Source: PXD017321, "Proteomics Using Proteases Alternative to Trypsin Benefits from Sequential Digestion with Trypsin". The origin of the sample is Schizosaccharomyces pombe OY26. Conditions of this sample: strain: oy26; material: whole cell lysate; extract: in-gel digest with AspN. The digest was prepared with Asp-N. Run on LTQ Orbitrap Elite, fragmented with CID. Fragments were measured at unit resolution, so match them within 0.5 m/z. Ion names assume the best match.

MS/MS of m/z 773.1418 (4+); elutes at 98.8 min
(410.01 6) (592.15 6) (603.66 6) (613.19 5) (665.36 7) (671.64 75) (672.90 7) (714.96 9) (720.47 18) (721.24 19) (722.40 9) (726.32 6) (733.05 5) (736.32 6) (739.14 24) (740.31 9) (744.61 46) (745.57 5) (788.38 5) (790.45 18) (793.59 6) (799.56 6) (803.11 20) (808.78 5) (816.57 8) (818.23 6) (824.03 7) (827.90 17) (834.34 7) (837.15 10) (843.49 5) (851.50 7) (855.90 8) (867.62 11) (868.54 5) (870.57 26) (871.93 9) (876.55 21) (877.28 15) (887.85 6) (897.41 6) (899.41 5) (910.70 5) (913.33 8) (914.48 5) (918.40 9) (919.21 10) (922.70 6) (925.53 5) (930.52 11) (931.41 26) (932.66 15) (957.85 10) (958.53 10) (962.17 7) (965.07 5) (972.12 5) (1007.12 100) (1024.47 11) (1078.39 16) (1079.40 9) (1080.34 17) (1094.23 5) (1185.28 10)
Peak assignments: b5 592.15 | y17 3+ 671.64 | y18 3+ 720.47 | b6 721.24 | b6 isotope 722.40 | y13 2+ 739.14 | y20 3+ or a7 790.45 | y7 799.56 | y14 2+ 803.11 | b7 818.23 | b21 3+ 837.15 | y15-H2O 2+ 867.62 | y15 2+ 876.55 | b8-H2O 913.33 | b8-H2O isotope 914.48 | y23 3+ 930.52 | b8 931.41 | y16 2+ 957.85 | b9 1078.39 | b9 isotope 1079.40 | y18 2+ 1080.34 | y20 2+ 1185.28
Interpretation: DGQKYEPLFPYFKSTFGERAFKLYSA
Posterior probability: 0.99
PTMs: none
Formula: C148H209N33O40
Calculated mass: 3088.5335 Da
Matched intensity: 44%
Order not fixed by the main ion series: D1-Q3, K4-Y5, S14-R19, A20-F21, K22-A26